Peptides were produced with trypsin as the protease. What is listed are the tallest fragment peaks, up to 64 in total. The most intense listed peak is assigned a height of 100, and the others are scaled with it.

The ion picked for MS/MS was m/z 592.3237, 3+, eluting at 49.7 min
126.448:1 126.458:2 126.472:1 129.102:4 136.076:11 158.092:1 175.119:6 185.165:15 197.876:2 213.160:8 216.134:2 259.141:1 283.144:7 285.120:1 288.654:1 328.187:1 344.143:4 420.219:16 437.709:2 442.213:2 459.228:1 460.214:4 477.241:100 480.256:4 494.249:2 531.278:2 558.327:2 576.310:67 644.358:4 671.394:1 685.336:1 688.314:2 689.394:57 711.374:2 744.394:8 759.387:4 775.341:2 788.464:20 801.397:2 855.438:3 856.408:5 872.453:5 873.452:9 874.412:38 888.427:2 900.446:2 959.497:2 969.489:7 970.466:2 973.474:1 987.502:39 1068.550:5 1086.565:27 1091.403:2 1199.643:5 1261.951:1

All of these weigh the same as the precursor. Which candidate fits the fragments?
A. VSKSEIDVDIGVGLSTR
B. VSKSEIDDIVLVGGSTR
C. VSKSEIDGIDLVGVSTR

Answer: B
The b and y ion matches total 7 for A, 16 for B and 4 for C.

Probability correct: 99%
Fragment annotation: {"175.119": "y1", "420.219": "y4", "477.241": "y5", "576.310": "y6", "288.654": "y6^2", "689.394": "y7", "788.464": "y8", "531.278": "b5", "644.358": "b6", "759.387": "b7", "874.412": "b8", "437.709": "b8^2", "987.502": "b9", "494.249": "b9^2", "1086.565": "b10", "1199.643": "b11", "158.092": "y1-NH3", "259.141": "y2-NH3", "459.228": "y5-H2O", "460.214": "y5-NH3", "671.394": "y7-H2O", "856.408": "b8-H2O", "969.489": "b9-H2O", "970.466": "b9-NH3", "1068.550": "b10-H2O", "959.497": "a9", "185.165": "int. IV-CO", "213.160": "int. IV", "216.134": "int. SK", "328.187": "int. DIV", "344.143": "int. IDD"}